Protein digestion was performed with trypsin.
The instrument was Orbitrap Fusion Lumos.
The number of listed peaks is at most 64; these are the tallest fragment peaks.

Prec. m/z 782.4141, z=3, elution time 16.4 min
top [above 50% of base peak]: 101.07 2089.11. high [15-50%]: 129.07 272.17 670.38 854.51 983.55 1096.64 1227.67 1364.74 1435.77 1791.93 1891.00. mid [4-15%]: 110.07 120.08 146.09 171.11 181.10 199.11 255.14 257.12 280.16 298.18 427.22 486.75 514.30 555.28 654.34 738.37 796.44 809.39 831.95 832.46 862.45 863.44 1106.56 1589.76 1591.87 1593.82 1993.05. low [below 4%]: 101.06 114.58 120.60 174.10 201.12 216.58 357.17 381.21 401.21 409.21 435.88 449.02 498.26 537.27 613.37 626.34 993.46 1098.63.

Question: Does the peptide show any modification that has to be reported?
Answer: No.

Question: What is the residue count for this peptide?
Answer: Residues: 23.

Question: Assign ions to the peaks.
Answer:
* 272.17 = y2 +PR
* 401.21 = y3 +E
* 514.30 = y4 +L
* 613.37 = y5 +V
* 670.38 = y6 +G
* 854.51 = y8 +AL
* 983.55 = y9 +E
* 1096.64 = y10 +I
* 1227.67 = y11 +M
* 1364.74 = y12 +H
* 1435.77 = y13 +A
* 1591.87 = y15 +GV
* 796.44 = y15²⁺
* 831.95 = y16²⁺ +A
* 1791.93 = y17 +E
* 1891.00 = y18 +V
* 2089.11 = y20 +PT
* 129.07 = b2 +GA
* 257.12 = b3 +Q
* 255.14 = y2-NH3
* 298.18 = y5-H2O²⁺
* 537.27 = b6-NH3
* 101.07 = a2
* 171.11 = int(VA)
* 181.10 = int(PT-H2O)
* 199.11 = int(PT)
* 201.12 = int(TV)
* 357.17 = int(VEAG)
* 427.22 = int(PTVE)
* 498.26 = int(PTVEA)
* 555.28 = int(PTVEAG)
* 110.07 = Imm-H

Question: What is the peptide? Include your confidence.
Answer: GAQPTVEAGVAHMIEALGVLEPR (0.99)

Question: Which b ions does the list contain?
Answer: b2 and b3.

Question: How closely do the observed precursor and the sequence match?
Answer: From the calculated m/z, 782.4142, an error of -0.2 ppm follows.

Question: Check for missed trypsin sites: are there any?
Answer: Zero missed sites.